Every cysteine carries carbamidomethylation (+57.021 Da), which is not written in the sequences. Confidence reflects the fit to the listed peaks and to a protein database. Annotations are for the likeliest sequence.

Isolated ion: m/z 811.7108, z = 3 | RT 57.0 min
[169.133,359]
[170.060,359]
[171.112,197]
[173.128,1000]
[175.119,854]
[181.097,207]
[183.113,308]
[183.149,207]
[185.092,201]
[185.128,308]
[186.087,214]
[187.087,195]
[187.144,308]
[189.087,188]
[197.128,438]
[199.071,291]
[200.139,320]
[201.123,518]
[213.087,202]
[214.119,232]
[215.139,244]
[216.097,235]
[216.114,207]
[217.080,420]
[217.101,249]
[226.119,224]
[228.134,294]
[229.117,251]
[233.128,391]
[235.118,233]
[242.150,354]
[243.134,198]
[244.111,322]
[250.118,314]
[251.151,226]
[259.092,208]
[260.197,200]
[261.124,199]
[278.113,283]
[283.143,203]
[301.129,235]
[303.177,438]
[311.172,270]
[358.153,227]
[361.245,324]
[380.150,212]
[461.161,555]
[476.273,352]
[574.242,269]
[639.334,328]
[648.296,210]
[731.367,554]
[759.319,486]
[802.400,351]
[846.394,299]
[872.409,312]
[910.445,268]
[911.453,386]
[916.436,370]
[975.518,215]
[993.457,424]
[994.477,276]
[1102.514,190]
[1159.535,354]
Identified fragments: 260.20 is y2, 361.25 is y3, 476.27 is y4, 639.33 is y5, 802.40 is y6, 916.44 is y7, 1102.51 is y8, 1159.54 is y9, 461.16 is b3, 574.24 is b4, 759.32 is b6, 872.41 is b7, 358.15 is internal GWN
ID: YCHLGQLSSEVGWNYYDTIK (99%)
PTMs: only the fixed ones
Elemental formula: C110H157N27O34S
Monoisotopic mass: 2432.1107 Da
Precursor error: -0.1 ppm
Backbone bonds with an ion: 12 of 19
Observed mass: 2432.111 Da

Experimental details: Protein cleavage by trypsin. Fragmentation | HCD.